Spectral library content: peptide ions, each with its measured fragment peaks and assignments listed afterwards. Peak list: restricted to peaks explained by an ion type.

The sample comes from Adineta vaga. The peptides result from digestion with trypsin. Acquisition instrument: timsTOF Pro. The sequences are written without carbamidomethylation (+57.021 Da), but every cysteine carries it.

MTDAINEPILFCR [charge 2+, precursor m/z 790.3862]
288.117 56 internal TDA
300.153 25 internal DAI
318.119 25 y2-17
330.113 44 b3-18
335.149 48 y2
348.122 181 b3
391.165 48 a4
401.202 49 internal TDAI
419.161 318 b4
482.219 134 y3
504.250 87 a5
514.236 37 b5-18
532.244 137 b5
581.306 20 y9^2+
595.303 173 y4
629.262 66 b6-17
646.288 58 b6
708.383 44 y5
775.330 134 b7
805.439 999 y6
934.480 276 y7
985.463 35 b9
1048.524 906 y8
1161.608 213 y9
1215.617 20 y10-17
1232.648 68 y10
1347.674 70 y11
1579.764 203 precursor
Probability: 99%

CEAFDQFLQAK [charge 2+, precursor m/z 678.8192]
262.086 302 a2
290.083 346 b2
328.197 77 y3-18
329.181 102 y3-17
348.156 131 internal EAF
361.121 397 b3
391.164 211 internal FDQ
459.293 154 y4
538.228 73 internal FDQF
606.364 426 y5
669.810 168 precursor-18^2+
734.246 82 b6-17
734.421 374 y6
849.448 999 y7
880.325 218 b7-18
898.343 164 b7
996.515 698 y8
1067.554 797 y9
1196.599 78 y10
Probability: 99%

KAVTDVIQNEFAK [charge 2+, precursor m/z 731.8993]
299.207 20 b3
365.217 30 y3
591.271 20 y5-17
608.302 21 y5
614.354 39 b6
699.443 12 a7
710.418 10 b7-17
719.343 25 y6-17
727.435 72 b7
736.365 51 y6
849.449 62 y7
855.496 43 b8
948.518 16 y8
969.537 34 b9
1063.537 56 y9
1164.593 39 y10
1263.654 21 y11
1334.689 11 y12
1462.792 999 precursor
Probability: 99%